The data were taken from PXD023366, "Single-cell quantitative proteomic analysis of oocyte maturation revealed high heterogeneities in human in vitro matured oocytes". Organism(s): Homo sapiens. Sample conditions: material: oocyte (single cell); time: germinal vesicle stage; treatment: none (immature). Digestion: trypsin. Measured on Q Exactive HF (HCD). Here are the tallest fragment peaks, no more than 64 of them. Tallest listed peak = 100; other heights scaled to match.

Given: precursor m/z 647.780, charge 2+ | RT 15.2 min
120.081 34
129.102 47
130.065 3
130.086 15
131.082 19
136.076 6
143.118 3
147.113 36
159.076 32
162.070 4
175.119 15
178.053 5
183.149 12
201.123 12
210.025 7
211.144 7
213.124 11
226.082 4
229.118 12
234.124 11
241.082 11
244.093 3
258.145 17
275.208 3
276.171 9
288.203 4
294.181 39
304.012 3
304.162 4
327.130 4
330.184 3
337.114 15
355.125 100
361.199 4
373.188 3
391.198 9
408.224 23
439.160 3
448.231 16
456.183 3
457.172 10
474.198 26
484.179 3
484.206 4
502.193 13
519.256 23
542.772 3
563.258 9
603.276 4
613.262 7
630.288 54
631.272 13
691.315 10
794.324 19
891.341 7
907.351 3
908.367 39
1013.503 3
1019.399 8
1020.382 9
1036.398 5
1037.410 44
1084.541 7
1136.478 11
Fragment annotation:
* 131.08 = a2
* 159.08 = b2
* 175.12 = y1
* 258.15 = b3
* 361.20 = y2
* 448.23 = y3
* 484.21 = b5-NH3
* 563.26 = y4
* 691.32 = y5
* 794.32 = y6
* 891.34 = y7-NH3
* 908.37 = y7
* 1019.40 = y8-H2O
* 1020.38 = y8-NH3
* 1037.41 = y8
* 1136.48 = y9
Likeliest peptide: SAVENCQDSWR
Reliability: 0.99
Molecular formula: C52H79N17O20S | Cleavages seen: 9 of 10 | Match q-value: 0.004 | Protein match: 6-phosphogluconate dehydrogenase, decarboxylating (PGD, P52209) | Protein positions: 397-407 | Observed mass: 1293.545 Da | Residues the ladder does not order: S1-A2